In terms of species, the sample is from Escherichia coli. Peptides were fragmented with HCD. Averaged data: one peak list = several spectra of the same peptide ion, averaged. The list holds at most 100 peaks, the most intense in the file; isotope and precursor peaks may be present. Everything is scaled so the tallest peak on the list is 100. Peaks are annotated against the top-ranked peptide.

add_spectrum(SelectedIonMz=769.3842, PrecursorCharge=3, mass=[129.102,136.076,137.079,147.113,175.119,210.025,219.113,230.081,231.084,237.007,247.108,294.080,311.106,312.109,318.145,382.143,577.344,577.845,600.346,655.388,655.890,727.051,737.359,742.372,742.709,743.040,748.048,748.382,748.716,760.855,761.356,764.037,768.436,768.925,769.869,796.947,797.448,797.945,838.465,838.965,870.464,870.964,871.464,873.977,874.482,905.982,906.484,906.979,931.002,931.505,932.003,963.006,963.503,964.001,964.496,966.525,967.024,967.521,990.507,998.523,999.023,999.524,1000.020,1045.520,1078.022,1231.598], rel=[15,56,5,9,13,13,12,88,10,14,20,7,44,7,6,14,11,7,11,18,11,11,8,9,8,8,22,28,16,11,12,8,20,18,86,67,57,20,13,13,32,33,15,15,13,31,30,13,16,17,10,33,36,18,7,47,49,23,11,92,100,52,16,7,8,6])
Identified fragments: 175.119: y1 +R, 600.346: y6, 577.344: y11(2+), 655.388: y13(2+) +GV, 796.947: y16(2+) +GPE, 870.464: y17(2+) +M(ox), 905.982: y18(2+) +A, 963.006: y19(2+) +N, 998.523: y20(2+) +A, 311.106: b2 +YM(ox), 382.143: b3 +A, 838.465: y17-CH4SO(2+), 873.977: y18-CH4SO(2+), 931.002: y19-CH4SO(2+), 966.525: y20-CH4SO(2+), 247.108: b2-CH4SO, 318.145: b3-CH4SO, 748.048: prec-CH4SO(3+), 136.076: Imm-Y, 137.079: Imm-Y M+1, 312.109: b2 M+1, 577.845: y11(2+) M+1, 655.890: y13(2+) M+1, 748.382: prec-CH4SO(3+) M+1, 748.716: prec-CH4SO(3+) M+2, 797.448: y16(2+) M+1, 797.945: y16(2+) M+2, 838.965: y17-CH4SO(2+) M+1, 870.964: y17(2+) M+1, 871.464: y17(2+) M+2, 874.482: y18-CH4SO(2+) M+1, 906.484: y18(2+) M+1, 906.979: y18(2+) M+2, 931.505: y19-CH4SO(2+) M+1, 932.003: y19-CH4SO(2+) M+2, 963.503: y19(2+) M+1, 964.001: y19(2+) M+2, 964.496: y19(2+) M+3, 967.024: y20-CH4SO(2+) M+1, 967.521: y20-CH4SO(2+) M+2, 999.023: y20(2+) M+1, 999.524: y20(2+) M+2, 1000.020: y20(2+) M+3
Top candidate: YM(ox)ANAM(ox)GPEGVRVNAISAGPIR
Confidence in the match: 90%
Monoisotopic mass: 2305.1307 Da; Explained intensity: 74%; Protein match: Enoyl-[acyl-carrier-protein] reductase [NADH] FabI (fabI, P0AEK4); Protein positions: 172-193; Protein's organism: Escherichia coli; Order taken from the database: Y1-M2, G7-E9, G10-V11, R12-I16, S17-I21